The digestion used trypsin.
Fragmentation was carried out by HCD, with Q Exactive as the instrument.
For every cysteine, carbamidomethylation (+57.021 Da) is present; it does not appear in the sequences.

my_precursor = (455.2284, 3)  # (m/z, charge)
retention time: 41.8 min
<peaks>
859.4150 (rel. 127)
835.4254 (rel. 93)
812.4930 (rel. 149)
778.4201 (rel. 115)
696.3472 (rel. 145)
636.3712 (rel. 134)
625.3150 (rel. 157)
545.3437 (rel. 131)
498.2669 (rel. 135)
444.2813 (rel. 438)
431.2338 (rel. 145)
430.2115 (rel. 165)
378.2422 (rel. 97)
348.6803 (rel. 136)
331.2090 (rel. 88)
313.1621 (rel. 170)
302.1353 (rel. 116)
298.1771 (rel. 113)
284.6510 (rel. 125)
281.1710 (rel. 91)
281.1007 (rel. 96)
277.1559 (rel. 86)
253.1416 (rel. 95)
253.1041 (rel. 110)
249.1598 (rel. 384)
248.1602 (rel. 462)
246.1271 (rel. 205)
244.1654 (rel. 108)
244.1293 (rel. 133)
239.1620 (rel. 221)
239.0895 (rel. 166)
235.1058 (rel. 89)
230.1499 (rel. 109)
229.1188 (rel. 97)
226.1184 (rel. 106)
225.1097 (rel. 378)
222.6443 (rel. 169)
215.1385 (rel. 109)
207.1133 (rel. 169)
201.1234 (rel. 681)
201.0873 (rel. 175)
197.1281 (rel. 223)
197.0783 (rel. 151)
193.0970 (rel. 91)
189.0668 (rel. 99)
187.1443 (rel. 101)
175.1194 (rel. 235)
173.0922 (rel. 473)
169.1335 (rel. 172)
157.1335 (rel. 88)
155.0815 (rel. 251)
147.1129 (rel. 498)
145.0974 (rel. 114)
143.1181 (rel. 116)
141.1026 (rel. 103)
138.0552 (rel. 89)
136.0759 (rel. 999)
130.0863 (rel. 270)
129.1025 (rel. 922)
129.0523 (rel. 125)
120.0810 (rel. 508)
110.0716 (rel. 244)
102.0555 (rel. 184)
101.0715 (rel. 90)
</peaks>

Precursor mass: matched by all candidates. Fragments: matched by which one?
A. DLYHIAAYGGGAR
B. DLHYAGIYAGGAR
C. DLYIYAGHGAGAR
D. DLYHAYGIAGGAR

C.

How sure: very strong
Assigned peaks: 110.0716 [imm. H], 136.0759 [imm. Y], 175.1194 [y1], 201.1234 [a2], 229.1188 [b2], 284.6510 [y6++], 313.1621 [y7++], 348.6803 [y8++], 430.2115 [y9++], 431.2338 [y5], 625.3150 [y7], 696.3472 [y8], 859.4150 [y9]